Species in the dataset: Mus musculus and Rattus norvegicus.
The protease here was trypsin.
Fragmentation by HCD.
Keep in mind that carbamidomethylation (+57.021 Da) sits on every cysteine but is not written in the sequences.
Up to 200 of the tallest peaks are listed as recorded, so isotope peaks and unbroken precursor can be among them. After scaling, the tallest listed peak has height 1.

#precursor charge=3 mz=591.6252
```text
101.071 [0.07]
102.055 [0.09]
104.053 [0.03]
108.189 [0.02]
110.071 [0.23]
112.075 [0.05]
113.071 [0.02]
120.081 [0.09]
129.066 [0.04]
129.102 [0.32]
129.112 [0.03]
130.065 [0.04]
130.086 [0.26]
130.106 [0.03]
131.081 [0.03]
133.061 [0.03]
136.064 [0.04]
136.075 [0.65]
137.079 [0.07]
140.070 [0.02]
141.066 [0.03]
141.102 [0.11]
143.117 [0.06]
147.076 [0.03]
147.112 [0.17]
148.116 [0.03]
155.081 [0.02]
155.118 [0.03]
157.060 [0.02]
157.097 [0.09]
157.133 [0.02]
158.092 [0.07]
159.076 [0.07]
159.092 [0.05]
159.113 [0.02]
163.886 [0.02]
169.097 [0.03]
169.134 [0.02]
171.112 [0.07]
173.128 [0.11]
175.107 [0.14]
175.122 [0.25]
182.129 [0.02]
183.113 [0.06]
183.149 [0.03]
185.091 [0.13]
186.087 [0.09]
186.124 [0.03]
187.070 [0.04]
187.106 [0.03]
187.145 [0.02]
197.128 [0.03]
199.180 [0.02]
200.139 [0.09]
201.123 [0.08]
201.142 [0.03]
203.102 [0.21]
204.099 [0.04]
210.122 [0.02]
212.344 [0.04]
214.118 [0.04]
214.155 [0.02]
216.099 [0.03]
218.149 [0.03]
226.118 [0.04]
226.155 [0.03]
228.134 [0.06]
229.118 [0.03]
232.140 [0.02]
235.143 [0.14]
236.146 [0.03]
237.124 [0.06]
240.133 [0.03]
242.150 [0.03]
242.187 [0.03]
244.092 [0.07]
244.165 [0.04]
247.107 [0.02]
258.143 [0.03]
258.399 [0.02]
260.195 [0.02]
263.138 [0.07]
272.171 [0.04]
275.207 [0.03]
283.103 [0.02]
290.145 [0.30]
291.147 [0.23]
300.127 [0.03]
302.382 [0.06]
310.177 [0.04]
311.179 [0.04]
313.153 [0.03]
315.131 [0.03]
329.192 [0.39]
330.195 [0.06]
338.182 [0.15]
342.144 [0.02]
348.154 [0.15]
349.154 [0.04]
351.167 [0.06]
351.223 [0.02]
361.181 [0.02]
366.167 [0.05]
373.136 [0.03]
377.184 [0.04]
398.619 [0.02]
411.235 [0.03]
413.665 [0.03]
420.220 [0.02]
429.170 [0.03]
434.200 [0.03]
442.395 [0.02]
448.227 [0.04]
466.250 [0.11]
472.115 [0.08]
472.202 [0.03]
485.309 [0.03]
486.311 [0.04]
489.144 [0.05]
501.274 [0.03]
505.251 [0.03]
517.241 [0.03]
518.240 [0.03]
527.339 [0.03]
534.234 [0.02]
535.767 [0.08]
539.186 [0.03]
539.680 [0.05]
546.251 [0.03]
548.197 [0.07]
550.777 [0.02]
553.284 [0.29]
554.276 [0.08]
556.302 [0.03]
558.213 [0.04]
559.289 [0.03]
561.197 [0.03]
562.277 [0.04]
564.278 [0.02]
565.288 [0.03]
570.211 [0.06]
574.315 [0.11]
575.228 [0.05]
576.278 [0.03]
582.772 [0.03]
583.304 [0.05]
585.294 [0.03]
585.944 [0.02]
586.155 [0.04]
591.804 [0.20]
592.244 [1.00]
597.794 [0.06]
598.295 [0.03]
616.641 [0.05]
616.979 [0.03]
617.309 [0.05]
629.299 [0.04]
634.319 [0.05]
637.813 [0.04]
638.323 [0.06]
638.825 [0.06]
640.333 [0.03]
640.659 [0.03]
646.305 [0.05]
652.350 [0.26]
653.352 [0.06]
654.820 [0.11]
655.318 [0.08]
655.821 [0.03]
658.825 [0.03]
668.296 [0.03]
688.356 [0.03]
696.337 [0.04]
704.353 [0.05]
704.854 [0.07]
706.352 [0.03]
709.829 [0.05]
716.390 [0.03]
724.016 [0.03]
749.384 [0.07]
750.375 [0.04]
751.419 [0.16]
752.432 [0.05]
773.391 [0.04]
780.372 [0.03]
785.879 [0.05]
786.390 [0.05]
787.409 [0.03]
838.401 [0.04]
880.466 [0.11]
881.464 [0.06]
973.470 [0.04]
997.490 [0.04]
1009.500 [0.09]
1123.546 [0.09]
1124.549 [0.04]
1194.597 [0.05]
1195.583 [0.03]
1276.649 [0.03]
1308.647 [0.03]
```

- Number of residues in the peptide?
  Residues: 16.

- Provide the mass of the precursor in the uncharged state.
  From (m/z − 1.00728) × 3 we get 1771.854 Da.

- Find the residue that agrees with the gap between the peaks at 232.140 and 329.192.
  Gap: 97.052 | Match: proline (P) | Residue mass: 97.053

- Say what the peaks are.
  175.122 → y1
232.140 → y2
329.192 → y3
466.250 → y4
553.284 → y5
652.350 → y6
751.419 → y7
880.466 → y8
1009.500 → y9
505.251 → y9++
1123.546 → y10
562.277 → y10++
1194.597 → y11
597.794 → y11++
1308.647 → y12
654.820 → y12++
704.353 → y13++
785.879 → y14++
203.102 → b2
366.167 → b3
158.092 → y1-NH3
311.179 → y3-H2O
646.305 → y12-NH3++
185.091 → b2-H2O
348.154 → b3-H2O
175.107 → a2
585.944 → p-NH3+++
155.081 → PG internal
159.113 → VS-CO internal
169.097 → VS-H2O internal
186.087 → NA internal
186.124 → VN-CO internal
187.106 → VS internal
201.123 → EV-CO internal
214.118 → VN internal
216.099 → NE-CO internal
229.118 → EV internal
235.143 → YV-CO internal
244.092 → NE internal
263.138 → YV internal
300.127 → NAN internal
315.131 → ANE internal
373.136 → NEE internal
377.184 → YVN internal
429.170 → NANE internal
472.202 → NEEV internal
102.055 → E immonium
110.071 → H immonium
129.112 → R immonium
136.075 → Y immonium
137.079 → Y immonium isotope
236.146 → YV-CO internal isotope
330.195 → y3 isotope
349.154 → b3-H2O isotope
598.295 → y11++ isotope
653.352 → y6 isotope
655.318 → y12++ isotope
655.821 → y12++ 2nd isotope
704.854 → y13++ isotope
752.432 → y7 isotope
786.390 → y14++ isotope
881.464 → y8 isotope
1124.549 → y10 isotope
1195.583 → y11 isotope

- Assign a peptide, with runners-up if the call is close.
  - TTYVNANEEVVSHPGR 99%

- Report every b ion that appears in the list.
  b2 and b3.

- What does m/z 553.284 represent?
  m/z 553.284 is identified as y5, representing the last 5 residues (SHPGR), charge 1+.

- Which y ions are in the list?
  y1, y2, y3, y4, y5, y6, y7, y8, y9, y10, y11, y12, y13 and y14.

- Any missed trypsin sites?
  Missed sites: 0.